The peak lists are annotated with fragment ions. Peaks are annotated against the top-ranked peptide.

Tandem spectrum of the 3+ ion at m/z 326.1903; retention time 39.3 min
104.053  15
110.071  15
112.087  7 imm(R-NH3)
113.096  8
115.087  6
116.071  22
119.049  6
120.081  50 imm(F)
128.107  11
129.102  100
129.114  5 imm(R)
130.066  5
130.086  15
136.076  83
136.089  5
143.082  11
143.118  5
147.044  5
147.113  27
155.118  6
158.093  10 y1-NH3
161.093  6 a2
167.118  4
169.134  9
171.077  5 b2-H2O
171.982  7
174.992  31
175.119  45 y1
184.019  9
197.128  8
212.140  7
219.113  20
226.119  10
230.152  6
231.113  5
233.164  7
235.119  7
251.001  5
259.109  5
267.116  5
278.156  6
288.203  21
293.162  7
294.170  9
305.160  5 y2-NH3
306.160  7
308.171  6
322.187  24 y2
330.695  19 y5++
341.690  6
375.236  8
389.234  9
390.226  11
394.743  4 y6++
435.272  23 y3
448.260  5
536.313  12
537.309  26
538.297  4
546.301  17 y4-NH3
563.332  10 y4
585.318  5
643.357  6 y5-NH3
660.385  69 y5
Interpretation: STKPQIFR
ID confidence: 0.99
Other contenders: none close
Modified residues: none
Formula: C44H73N13O12
Calculated monoisotopic mass: 975.5502 Da
Precursor mass error: -1.1 ppm
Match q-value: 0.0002
Source protein: Targeting protein for Xklp2 (A0A8R2AQ81)
Protein positions: 117-124
Taxon: Bombyx mori
Observed mass: 975.549 Da

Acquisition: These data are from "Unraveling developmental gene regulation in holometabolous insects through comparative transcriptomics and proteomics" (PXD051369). Species: Bombyx mori. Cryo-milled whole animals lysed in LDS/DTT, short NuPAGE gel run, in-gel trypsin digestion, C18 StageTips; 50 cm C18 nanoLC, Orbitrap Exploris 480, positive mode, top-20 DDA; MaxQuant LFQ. The sample: material: whole animal; time: egg, freshly laid (white); stage: egg. Peptides were generated by digestion with trypsin. How were the spectra acquired? On Orbitrap Exploris 480, using HCD.